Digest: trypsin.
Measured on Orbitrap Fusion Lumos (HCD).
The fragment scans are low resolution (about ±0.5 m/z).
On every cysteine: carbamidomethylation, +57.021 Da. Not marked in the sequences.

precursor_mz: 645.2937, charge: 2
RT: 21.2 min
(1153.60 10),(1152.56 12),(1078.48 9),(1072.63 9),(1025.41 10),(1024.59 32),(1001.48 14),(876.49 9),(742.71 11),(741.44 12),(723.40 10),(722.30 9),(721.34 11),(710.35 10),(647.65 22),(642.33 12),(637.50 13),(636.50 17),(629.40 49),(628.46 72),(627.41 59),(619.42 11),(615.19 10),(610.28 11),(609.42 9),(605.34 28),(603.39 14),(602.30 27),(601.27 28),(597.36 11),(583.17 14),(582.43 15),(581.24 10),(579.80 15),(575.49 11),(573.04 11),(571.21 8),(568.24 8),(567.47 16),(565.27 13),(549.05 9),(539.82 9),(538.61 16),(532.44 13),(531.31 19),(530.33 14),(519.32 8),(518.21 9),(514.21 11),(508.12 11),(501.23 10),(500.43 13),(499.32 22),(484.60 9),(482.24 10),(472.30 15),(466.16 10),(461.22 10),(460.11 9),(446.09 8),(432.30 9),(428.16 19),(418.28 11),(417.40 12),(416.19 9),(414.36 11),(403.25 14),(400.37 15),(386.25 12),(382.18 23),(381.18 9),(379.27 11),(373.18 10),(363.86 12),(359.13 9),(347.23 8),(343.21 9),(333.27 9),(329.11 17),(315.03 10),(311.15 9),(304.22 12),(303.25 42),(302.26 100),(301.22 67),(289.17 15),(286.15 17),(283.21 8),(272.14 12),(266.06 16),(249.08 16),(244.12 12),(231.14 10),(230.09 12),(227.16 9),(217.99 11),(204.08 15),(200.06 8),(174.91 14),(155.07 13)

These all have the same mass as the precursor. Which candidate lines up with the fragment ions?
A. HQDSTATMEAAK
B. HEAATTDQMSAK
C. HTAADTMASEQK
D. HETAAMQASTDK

Candidate A, HQDSTATMEAAK. How many b and y ions match? 13 for A, 5 for B, 6 for C and 1 for D.

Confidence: very strong
Matched peaks: y10 = 1024.59 | precursor-H2O^2+ = 636.50 | b2 = 266.06 | b2-NH3 = 249.08 | y3 = 289.17 | b9 = 1001.48 | b7 = 741.44 | y11 = 1152.56 | y2 = 217.99 | y7 = 721.34 | y11 isotope = 1153.60 | y10 isotope = 1025.41 | b3 = 381.18 | y9-H2O^2+ = 446.09